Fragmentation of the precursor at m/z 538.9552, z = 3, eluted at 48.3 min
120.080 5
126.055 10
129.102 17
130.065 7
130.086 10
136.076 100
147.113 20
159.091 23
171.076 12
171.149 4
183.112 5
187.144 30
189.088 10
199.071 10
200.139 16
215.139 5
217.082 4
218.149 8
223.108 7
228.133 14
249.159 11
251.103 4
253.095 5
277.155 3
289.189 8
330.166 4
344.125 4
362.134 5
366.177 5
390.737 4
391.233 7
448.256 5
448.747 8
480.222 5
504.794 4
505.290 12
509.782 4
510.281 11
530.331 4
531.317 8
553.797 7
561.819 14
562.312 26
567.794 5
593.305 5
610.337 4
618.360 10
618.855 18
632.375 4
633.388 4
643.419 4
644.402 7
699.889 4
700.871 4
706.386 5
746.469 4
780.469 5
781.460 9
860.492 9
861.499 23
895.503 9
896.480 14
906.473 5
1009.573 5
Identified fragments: 147.113 y1 +K, 218.149 y2 +A, 289.189 y3 +A, 530.331 y5 +IQ, 643.419 y6 +I, 780.469 y7 +H, 390.737 y7 2+, 895.503 y8 +D, 448.256 y8 2+, 504.794 y9 2+ +I, 561.819 y10 2+ +N, 618.360 y11 2+ +L, 699.889 y12 2+ +Y, 217.082 b2 +ES, 129.102 y1-H2O, 130.086 y1-NH3, 200.139 y2-H2O, 199.071 b2-H2O, 362.134 b3-H2O, 189.088 a2, 366.177 IDH internal, 480.222 NIDH internal, 136.076 immonium Y
Candidate: ESYLNIDHIIQAAK (confidence 99%)
Chemical formula: C72H115N19O23; Explained intensity: 43%; Cleavages seen: 11 of 13; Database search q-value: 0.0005; Source protein: Biotin carboxylase (lpg1829, Q5ZUG9); Location: 81-94

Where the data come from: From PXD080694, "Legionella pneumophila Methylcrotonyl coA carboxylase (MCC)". The study's record names Legionella pneumophila subsp. pneumophila and Legionella pneumophila subsp. pneumophila str. Philadelphia 1. Experimental condition: strain: Philadelphia 1 (ATCC 33152); extract: StrepXT affinity purification, SDS-PAGE gel band. Digest: trypsin. The mass spectrometer was Orbitrap Exploris 240.